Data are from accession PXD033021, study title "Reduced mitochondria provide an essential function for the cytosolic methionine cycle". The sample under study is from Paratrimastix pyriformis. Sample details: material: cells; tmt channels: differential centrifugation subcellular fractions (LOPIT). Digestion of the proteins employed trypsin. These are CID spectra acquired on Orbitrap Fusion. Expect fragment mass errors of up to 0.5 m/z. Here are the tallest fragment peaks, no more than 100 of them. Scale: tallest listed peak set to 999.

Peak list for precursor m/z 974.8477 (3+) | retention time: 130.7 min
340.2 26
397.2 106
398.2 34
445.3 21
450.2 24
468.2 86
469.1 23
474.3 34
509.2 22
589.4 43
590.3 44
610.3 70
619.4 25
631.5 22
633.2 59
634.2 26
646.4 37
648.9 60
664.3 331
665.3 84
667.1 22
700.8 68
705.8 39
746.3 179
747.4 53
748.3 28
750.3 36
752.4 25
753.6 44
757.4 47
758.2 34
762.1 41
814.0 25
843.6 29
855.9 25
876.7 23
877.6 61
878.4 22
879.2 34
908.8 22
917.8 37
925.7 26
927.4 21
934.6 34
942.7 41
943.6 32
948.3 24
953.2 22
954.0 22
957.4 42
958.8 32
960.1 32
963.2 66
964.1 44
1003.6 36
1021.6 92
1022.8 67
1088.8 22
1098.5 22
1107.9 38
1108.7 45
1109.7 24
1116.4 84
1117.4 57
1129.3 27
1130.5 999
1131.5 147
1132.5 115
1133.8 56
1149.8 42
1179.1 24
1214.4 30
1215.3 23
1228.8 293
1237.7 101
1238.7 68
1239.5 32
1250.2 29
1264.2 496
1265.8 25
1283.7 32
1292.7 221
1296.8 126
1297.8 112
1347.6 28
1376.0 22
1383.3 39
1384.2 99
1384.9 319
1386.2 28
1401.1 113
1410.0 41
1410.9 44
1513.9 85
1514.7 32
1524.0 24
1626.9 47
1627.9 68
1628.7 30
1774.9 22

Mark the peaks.
397.2 → y4
398.2 → y4 isotope
445.3 → b3
450.2 → y5-H2O
468.2 → y5
469.1 → y5 isotope
646.4 → y7-H2O
664.3 → y7
665.3 → y7 isotope
746.3 → b6
747.4 → b6 isotope
762.1 → y12 2+
843.6 → y13 2+
877.6 → b7
878.4 → b7 isotope
1021.6 → y8
1022.8 → y8 isotope
1108.7 → b10
1109.7 → b10 isotope
1130.5 → b17 2+
1149.8 → y9
1237.7 → b11
1238.7 → b11 isotope
1296.8 → y10
1297.8 → y10 isotope
1384.2 → b23 2+
1513.9 → b13
1514.7 → b13 isotope
1626.9 → b14

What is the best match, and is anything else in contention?
(+229.16)-AGSMGIMSGSEYLIFQK(+229.16)PVAGPSH - 99%

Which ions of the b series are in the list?
b3, b6, b7, b10, b11, b13, b14, b17 and b23.